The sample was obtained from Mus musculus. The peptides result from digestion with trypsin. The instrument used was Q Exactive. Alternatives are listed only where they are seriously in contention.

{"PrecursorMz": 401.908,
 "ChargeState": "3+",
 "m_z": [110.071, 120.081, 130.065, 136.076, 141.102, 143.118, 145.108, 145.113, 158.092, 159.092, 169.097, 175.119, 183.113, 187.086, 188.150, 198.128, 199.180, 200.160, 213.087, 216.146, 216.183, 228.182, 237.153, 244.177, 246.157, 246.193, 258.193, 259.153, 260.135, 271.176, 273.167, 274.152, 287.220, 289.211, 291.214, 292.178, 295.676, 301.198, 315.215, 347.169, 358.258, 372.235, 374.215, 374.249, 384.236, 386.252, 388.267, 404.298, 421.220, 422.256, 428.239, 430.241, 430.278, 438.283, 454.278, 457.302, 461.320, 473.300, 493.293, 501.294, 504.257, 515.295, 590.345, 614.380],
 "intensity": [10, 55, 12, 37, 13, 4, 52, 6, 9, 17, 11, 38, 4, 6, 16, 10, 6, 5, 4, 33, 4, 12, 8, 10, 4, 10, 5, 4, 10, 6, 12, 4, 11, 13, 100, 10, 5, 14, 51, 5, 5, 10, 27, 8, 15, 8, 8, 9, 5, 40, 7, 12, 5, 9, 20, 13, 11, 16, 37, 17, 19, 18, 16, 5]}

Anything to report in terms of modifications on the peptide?
Yes. What should be reported: an iTRAQ 4-plex tag on the N-terminus and an iTRAQ 4-plex tag on K8.

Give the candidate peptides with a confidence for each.
[iTRAQ4plex]-AVWLPAMK[iTRAQ4plex]
Confidence: confident, 99%
Competing matches: nothing close

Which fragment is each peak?
145.108: tag ion, 159.092: W immonium, 188.150: a1, 216.146: b1, 287.220: a2, 291.214: y1, 295.676: y4++, 315.215: b2, 422.256: y2, 473.300: a3, 493.293: y3, 501.294: b3, 590.345: y4, 614.380: b4

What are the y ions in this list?
y1, y2, y3 and y4.

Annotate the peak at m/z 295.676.
Peak at m/z 295.676, assigned y4++: the last 4 residues (PAMK), charge 2+.

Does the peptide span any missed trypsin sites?
The peptide contains none.

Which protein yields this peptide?
AP-1 complex subunit beta-1 (Ap1b1, O35643), residues 718 to 725.